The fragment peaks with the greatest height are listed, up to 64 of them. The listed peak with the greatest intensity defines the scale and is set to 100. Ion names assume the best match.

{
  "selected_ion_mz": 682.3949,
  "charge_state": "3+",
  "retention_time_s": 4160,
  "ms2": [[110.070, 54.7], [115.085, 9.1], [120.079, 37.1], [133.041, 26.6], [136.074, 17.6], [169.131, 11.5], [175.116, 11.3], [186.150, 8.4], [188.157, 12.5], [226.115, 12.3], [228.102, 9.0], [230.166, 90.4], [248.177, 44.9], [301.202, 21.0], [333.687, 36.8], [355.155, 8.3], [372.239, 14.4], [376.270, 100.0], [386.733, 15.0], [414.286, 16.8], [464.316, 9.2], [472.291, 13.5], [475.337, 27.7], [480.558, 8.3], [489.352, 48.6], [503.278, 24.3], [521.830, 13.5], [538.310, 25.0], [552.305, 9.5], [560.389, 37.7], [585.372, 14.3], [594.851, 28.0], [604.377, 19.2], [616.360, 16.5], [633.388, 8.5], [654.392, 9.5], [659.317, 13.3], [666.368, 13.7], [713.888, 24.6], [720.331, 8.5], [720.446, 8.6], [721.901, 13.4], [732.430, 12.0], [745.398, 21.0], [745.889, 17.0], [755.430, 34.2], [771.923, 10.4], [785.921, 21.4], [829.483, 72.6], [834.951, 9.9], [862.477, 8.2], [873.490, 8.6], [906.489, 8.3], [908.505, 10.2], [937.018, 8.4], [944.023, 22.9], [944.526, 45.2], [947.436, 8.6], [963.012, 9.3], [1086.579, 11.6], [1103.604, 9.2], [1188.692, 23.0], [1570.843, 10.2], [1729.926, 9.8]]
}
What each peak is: 120.079 (imm. F) | 230.166 (tag ion) | 301.202 (b1) | 355.155 (int PQE) | 372.239 (b2) | 376.270 (y1) | 386.733 (b5^2) | 475.337 (y2) | 503.278 (b3) | 552.305 (b8^2) | 604.377 (y3) | 616.360 (b4) | 732.430 (y4) | 755.430 (b5-NH3) | 785.921 (b12^2) | 829.483 (y5) | 1086.579 (b8-NH3) | 1103.604 (b8) | 1570.843 (b12)
Rank 1: [TMT6plex]-AAMLRPSFIPQEVK[TMT6plex] (0.99)
Chemical formula: C88[13C]8H159N21[15N]2O23S
Calculated monoisotopic mass: 2044.1909 Da
Precursor mass error: -13.7 ppm
Backbone bonds with an ion: 11 of 13
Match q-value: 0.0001
Protein's organism: Mus musculus
Precursor neutral mass: 2044.163 Da

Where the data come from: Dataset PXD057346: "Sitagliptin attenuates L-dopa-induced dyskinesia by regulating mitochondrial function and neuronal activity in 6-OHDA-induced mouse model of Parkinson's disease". Material from Mus musculus was analysed. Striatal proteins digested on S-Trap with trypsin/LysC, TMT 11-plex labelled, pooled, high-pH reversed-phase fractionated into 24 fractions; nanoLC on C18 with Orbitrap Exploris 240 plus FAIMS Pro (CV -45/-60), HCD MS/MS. Conditions of this sample: run type: fraction series; material: striatum; mixed conditions: vehicle + L-dopa and sitagliptin + L-dopa; fraction: fraction 01. Proteolysis was carried out with trypsin. These are HCD spectra acquired on Orbitrap Exploris 240.